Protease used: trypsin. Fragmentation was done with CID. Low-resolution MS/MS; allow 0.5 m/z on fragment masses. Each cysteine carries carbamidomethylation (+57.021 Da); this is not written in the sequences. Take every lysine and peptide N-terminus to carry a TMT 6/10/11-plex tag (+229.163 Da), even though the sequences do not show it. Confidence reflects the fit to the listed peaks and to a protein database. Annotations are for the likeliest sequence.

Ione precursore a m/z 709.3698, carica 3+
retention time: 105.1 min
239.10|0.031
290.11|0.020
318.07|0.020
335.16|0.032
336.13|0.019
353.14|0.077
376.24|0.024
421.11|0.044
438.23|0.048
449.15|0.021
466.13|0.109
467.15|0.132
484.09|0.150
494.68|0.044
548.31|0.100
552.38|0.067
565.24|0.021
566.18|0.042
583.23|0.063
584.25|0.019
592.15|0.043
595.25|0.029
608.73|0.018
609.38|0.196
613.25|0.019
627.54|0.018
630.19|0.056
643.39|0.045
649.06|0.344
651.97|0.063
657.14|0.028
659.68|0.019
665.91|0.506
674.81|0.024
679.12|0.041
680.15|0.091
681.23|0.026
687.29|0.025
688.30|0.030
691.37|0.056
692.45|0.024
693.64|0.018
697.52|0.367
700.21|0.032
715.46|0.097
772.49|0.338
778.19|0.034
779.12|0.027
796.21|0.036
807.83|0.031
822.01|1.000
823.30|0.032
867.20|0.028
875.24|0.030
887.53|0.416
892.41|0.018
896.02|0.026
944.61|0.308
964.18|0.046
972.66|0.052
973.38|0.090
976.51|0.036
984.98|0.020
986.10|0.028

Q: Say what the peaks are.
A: 239.10 (y2); 335.16 (y3-H2O); 353.14 (y3); 466.13 (y4-H2O); 467.15 (y4-NH3); 484.09 (y4); 565.24 (y5-H2O); 583.23 (y5); 584.25 (y5 M+1); 609.38 (b8(2+)); 665.91 (b9(2+)); 680.15 (y6-NH3); 681.23 (y6-NH3 M+1); 697.52 (y6); 715.46 (b10(2+)); 772.49 (b11(2+)); 796.21 (y7); 822.01 (b12(2+)); 887.53 (b13(2+)); 944.61 (b14(2+)); 973.38 (b15(2+))

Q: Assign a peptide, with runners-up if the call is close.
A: VFHYVLDNLVNVMNGY
Reliability: high

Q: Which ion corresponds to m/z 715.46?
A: m/z 715.46: b10(2+), the first 10 residues (VFHYVLDNLV), charge 2+.

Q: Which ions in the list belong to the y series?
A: y2, y3, y4, y5, y6 and y7.